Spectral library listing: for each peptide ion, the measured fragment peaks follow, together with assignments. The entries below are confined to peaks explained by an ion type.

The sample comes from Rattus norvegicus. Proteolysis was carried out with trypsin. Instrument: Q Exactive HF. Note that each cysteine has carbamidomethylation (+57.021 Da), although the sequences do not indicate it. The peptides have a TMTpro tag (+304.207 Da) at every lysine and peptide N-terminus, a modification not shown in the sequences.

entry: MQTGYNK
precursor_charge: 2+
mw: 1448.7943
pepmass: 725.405
mass: [136.076,305.214,408.260,436.255,451.320,536.318,564.313,565.363,637.365,665.361,716.399,716.890,722.382,728.425,785.448,857.450,885.445,886.496,997.528,999.488,1014.553,1449.802]
intensity: [22,232,56,178,172,24,110,100,19,69,25,42,61,51,153,51,78,126,56,86,97,999]
ann: ["immonium Y","cleaved tag","a1","b1","y1","a2","b2","y2","a3","b3","p-H2O 2+","p-NH3 2+","b4","y3","y4","a5","b5","y5","y6-NH3","b6","y6","p"]
P(correct): 0.99